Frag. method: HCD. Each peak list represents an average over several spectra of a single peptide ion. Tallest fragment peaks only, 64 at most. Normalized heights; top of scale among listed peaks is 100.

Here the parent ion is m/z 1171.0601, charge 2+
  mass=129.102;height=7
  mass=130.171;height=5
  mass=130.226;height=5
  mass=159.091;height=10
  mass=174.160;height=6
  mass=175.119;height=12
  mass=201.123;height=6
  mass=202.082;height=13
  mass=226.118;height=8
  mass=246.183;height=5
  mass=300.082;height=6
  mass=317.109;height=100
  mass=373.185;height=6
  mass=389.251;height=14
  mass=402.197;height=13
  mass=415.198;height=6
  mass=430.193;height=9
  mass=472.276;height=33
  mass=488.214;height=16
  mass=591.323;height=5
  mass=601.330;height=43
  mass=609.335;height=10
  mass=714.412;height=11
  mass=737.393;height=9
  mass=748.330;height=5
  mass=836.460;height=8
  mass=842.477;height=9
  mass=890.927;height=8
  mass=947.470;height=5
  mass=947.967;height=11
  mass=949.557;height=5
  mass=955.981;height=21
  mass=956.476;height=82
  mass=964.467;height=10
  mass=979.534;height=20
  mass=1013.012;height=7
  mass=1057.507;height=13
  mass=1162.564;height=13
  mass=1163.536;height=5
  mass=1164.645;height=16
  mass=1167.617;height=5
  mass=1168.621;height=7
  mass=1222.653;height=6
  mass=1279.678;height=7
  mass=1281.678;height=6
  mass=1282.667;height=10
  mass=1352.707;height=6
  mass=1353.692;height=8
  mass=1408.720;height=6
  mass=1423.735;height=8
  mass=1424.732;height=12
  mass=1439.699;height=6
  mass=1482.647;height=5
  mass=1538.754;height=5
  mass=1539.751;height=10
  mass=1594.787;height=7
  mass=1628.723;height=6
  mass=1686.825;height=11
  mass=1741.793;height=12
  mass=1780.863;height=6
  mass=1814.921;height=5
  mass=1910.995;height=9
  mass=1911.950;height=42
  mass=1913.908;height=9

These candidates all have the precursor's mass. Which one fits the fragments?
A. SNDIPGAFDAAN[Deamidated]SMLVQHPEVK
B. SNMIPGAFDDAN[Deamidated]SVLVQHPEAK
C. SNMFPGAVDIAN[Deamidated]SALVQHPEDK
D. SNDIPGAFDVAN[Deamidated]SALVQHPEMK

Best fit: A

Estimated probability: 0.99
Peak annotations: y2 246.18, y4 472.28, y5 609.34, y6 737.39, y7 836.46, y8 949.56, y10 1167.62, y11 1282.67, y12 1353.69, y13 1424.73, y14 1539.75, y15 1686.83, y17 1814.92, y18 1911.95, y18(2+) 956.48, y19(2+) 1013.01, b2 202.08, b3 317.11, b4 430.19, y1-H2O 129.10, y5-H2O 591.32, y18-H2O(2+) 947.47, y18-NH3(2+) 947.97, b3-NH3 300.08, a4 402.20, parent-NH3(2+) 1162.56, internal PGA 226.12, internal PGAF 373.19, internal PGAFD 488.21